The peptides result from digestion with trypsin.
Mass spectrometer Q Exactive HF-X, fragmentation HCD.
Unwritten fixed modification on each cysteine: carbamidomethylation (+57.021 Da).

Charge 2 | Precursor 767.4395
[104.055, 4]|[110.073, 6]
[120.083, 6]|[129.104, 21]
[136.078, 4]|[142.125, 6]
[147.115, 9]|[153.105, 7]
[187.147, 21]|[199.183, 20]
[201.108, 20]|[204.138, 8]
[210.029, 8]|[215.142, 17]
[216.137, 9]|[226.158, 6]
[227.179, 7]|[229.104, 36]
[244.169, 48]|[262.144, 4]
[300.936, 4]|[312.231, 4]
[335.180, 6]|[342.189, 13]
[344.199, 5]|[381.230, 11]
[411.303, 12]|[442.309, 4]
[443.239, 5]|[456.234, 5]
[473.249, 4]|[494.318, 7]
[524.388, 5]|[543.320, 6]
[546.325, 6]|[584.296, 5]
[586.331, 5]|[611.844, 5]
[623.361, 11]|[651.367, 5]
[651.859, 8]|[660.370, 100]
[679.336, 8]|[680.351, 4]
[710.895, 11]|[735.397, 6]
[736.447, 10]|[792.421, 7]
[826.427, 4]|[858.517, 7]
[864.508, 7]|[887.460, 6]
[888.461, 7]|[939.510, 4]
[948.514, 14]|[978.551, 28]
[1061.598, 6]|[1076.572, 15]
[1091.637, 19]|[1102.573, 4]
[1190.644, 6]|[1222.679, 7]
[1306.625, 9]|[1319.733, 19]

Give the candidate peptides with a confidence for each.
1) ITPMINQIELHPK - 0.99

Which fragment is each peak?
imm(M) 104.055 | imm(H) 110.073 | y(1)-18 129.104 | y(1) 147.115 | a(2) 187.147 | PM-28 internal 201.108 | b(2) 215.142 | y(2)-18 226.158 | PM internal 229.104 | y(2) 244.169 | PMI internal 342.189 | y(3) 381.230 | b(4) 443.239 | PMIN internal 456.234 | y(4) 494.318 | y(9)^2+ 546.325 | PMINQ internal 584.296 | y(10)^2+ 611.844 | y(5) 623.361 | y(11)-18^2+ 651.367 | y(11)-17^2+ 651.859 | y(11)^2+ 660.370 | y(12)^2+ 710.895 | y(6) 736.447 | y(7) 864.508 | y(8) 978.551 | y(9) 1091.637 | y(10) 1222.679 | y(11) 1319.733
Likely co-fragmented peptide: SKQEIGVIGMGVMGK/2 at m/z 767.42, with y(2) 204.138 | b(2) 216.137 | y(3) 335.180 | b(3) 344.199 | b(5) 586.331 | y(7) 679.336 | y(8) 792.421 | y(10) 948.514 | y(11) 1061.598 | y(12) 1190.644